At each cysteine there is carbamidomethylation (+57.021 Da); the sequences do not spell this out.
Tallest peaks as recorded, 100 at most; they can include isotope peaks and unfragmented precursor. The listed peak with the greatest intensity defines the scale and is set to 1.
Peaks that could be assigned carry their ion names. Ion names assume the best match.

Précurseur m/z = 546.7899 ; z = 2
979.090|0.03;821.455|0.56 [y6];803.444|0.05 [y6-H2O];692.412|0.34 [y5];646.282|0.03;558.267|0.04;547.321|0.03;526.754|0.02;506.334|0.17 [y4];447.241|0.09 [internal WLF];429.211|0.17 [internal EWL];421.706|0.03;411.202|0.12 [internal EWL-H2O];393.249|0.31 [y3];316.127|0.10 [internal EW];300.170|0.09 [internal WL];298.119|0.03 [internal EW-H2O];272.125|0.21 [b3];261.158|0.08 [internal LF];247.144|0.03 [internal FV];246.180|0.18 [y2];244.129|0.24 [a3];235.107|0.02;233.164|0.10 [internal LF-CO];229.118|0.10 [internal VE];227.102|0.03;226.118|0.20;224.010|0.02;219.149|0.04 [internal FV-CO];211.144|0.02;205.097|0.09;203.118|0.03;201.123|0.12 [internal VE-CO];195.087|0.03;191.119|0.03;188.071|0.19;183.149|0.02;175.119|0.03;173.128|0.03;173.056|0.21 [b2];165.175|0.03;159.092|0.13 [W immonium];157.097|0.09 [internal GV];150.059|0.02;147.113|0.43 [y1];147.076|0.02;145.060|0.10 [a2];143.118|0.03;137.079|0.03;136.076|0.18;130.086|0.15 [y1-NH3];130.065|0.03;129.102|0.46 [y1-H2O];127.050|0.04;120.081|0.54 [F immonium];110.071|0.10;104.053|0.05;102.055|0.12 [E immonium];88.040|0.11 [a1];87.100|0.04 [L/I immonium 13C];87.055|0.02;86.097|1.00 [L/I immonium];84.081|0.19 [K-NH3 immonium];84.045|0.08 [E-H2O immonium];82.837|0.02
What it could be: {"DGVEWLFVK": 0.99}
Mods: none
Chemical formula: C53H77N11O14
Mass error: +0.1 ppm
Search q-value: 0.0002
Protein match: 5'-nucleotidase (NEMVEDRAFT_v1g116849, A7SFU1)
Species: Nematostella vectensis
Neutral mass: 1091.565 Da
Residues whose order the peaks leave open: D1-G2

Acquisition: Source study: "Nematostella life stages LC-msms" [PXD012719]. Source species: Nematostella vectensis. Proteins were subjected to digestion with trypsin. Note that the instrument was Q Exactive. These are deconvoluted peaks, so an ion of higher charge, the precursor included, can appear at its 1+ m/z.